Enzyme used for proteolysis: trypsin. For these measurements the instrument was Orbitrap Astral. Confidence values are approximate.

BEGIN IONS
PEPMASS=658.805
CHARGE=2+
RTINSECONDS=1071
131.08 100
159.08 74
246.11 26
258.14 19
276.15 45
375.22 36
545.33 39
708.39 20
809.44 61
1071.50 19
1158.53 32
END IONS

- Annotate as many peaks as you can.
  276.15 y2 +EK, 375.22 y3 +V, 545.33 y5 +GL, 708.39 y6 +Y, 809.44 y7 +T, 1071.50 y9 +DM(+15.99), 1158.53 y10 +S, 159.08 b2 +SA, 246.11 b3 +S, 258.14 y2-H2O, 131.08 a2

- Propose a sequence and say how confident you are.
  1. SASDM(+15.99)TYGLVEK | 99%

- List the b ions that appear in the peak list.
  b2 and b3.

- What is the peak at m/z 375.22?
  mz=375.22; ion=y3; description=the last 3 residues (VEK), charge 1+